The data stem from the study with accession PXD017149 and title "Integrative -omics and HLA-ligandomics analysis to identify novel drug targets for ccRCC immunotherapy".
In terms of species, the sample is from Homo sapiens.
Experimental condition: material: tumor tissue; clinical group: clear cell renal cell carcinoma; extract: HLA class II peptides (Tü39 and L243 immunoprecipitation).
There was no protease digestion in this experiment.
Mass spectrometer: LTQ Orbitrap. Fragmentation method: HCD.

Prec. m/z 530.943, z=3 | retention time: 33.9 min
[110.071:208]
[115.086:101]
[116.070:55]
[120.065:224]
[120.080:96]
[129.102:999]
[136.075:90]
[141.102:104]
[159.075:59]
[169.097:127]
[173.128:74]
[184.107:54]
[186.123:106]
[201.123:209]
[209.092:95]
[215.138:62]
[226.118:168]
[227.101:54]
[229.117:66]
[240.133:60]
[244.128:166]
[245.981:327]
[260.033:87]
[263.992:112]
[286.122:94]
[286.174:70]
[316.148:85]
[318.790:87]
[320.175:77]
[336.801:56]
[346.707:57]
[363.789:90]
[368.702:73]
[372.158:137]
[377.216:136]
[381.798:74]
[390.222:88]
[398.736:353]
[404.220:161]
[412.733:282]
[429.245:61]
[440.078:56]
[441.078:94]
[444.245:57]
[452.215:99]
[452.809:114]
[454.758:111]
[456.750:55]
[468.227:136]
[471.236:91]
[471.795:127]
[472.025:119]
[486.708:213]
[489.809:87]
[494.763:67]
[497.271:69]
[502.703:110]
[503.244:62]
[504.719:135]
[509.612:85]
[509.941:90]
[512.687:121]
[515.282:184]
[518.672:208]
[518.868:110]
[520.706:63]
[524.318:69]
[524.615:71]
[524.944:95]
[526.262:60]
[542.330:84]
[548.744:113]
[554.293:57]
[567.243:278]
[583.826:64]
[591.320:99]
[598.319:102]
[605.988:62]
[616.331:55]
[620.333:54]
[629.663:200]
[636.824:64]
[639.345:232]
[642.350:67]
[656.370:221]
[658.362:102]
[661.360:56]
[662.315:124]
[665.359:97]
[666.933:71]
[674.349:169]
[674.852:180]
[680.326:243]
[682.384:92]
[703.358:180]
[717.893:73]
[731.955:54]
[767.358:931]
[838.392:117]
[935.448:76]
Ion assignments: y4 (452.215); y5 +D (567.243); y6 +L (680.326); y7 +S (767.358); y8 +A (838.392); y9 +P (935.448); y9^2 (468.227); y13^2 (674.349); b2 +DK (244.128); b4 +GK (429.245); b5 +I (542.330); b6 +N (656.370); b7^2 +P (377.216); b8^2 +A (412.733); y5-CH4SO (503.244); y6-CH4SO (616.331); y6-H2O (662.315); y7-CH4SO (703.358); y13-CH4SO^2 (642.350); b2-H2O (226.118); b2-NH3 (227.101); b5-H2O (524.318); b6-NH3 (639.345); b6-NH3^2 (320.175); b7-NH3^2 (368.702); b8-NH3^2 (404.220); b13-NH3^2 (661.360); precursor-CH4SO^3 (509.612); int. SLD (316.148); int. SLDK (444.245); precursor-CH4SO^3+i (509.941); y13^2+i (674.852)
Possible identities:
1. DKGKINPASLDKAM(ox)S | confident, 99%
PTMs: oxidation on M14; Elemental formula: C66H115N19O24S; Monoisotopic mass: 1589.8083 Da; Bond coverage: 9 of 14; Organism: Homo sapiens; Residues the ladder does not order: D1-K2, G3-K4, K12-S15